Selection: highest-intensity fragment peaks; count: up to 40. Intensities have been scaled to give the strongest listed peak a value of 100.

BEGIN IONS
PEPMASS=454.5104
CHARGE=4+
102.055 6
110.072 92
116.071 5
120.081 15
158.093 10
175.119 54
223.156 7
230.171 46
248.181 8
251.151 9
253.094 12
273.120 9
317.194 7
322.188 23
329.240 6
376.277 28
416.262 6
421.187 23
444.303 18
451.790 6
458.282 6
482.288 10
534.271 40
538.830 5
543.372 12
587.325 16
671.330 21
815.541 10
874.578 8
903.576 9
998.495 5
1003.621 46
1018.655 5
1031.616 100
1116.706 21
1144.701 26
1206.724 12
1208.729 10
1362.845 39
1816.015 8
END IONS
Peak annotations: 175.12 y1 | 421.19 y3 | 534.27 y4 | 671.33 y5 | 329.24 b1 | 458.28 b2 | 815.54 b3 | 451.79 b4++ | 1031.62 b5 | 1144.70 b6 | 158.09 y1-NH3 | 273.12 y2-NH3 | 1003.62 a5 | 1116.71 a6 | 223.16 int. LH-CO | 251.15 int. LH | 102.06 imm E | 110.07 imm H | 230.17 intact tag
Top candidate: [+229.1629]-VEK[+229.1629]SELHLMDR
Probability correct: 0.99
PTMs: a TMT 6/10/11-plex tag on the N-terminus and a TMT 6/10/11-plex tag on K3
Chemical formula: C73[13C]8H137N19[15N]2O23S
Calculated mass: 1814.0126 Da
Mass error: -0.1 ppm
Share of listed intensity explained: 67%
Bond coverage: 9 of 10
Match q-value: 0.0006
Source protein: Leucine-rich PPR motif-containing protein, mitochondrial (LRPPRC, P42704)
Location: 293-303
Taxon: Homo sapiens
Precursor neutral mass: 1814.012 Da
Order not shown by the fragments: M9-D10

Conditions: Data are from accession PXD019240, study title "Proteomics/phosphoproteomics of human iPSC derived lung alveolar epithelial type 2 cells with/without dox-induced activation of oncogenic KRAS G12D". The sample was prepared from Homo sapiens. Sample conditions: strain: iPSC line with NKX2-1 GFP and SFTPC tdTomato reporters; material: iPSC-derived alveolar epithelial type 2 cells; genotype: doxycycline-inducible KRAS G12D in AAVS1; extract: whole proteome; tmt mix: doxycycline vs vehicle. The protein sample was treated with trypsin for digestion. The instrument was Q Exactive HF-X. Fragments with a clear isotope pattern were recalculated as singly charged ions.